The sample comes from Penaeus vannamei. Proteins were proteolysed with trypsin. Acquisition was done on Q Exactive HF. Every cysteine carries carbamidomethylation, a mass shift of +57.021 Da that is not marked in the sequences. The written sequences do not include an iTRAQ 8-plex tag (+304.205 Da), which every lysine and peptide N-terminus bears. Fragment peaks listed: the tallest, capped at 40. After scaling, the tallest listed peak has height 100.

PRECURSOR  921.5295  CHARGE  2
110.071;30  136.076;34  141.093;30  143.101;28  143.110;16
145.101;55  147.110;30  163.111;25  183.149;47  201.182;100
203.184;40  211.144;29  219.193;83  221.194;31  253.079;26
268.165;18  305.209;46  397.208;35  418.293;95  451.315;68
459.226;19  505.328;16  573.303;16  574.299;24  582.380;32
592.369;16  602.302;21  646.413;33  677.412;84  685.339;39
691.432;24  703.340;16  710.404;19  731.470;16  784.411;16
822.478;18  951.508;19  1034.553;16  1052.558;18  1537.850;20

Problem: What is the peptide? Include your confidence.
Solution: LSSVMETLPEK
Est. probability: 99%

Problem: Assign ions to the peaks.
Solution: b1 = 418.293 | y3 = 677.412 | y1 = 451.315 | b4 = 691.432 | b6 = 951.508 | b5 = 822.478 | b7 = 1052.558 | b2 = 505.328 | b7-H2O = 1034.553 | b3 = 592.369

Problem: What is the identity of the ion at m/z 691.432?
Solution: The annotation at m/z 691.432 is b4, which stands for the first 4 residues (LSSV), charge 1+.

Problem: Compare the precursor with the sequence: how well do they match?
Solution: +0.8 ppm, based on a calculated m/z of 921.5288.